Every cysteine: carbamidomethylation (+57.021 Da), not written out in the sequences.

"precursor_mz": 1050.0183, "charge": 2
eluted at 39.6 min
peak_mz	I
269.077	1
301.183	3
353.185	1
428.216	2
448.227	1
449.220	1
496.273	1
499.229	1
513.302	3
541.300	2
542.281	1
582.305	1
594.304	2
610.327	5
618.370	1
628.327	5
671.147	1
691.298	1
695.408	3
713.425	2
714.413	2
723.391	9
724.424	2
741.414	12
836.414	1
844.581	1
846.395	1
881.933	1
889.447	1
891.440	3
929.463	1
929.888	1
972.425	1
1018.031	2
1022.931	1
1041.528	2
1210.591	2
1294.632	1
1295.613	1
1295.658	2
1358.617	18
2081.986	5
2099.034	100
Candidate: AGLGELSLPENEPGSSIM(+15.99)PGK
Posterior probability: 90%
Modifications: oxidation on M18
Calculated monoisotopic mass: 2098.0252 Da
Precursor mass error: -1.5 ppm
Intensity explained: 81%
Cleavages seen: 8 of 20
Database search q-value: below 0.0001
Ions assigned: 301.183 y3 +PGK, 448.227 y4 +M(+15.99), 889.447 y9, 1358.617 y13, 836.414 y16^2 +LSL, 929.463 y18^2 +GE, 428.216 b5, 541.300 b6 +L, 628.327 b7 +S, 741.414 b8 +L, 1210.591 b12, 1294.632 y13-CH4SO, 610.327 b7-H2O, 723.391 b8-H2O, 513.302 a6, 713.425 a8, 2099.034 precursor

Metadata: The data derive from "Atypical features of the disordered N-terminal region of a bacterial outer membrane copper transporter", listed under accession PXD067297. The sample was sourced from Caulobacter vibrioides NA1000. Sample details: strain: NA1000; medium: PYE. Protease used: trypsin. Acquisition was done on timsTOF Pro.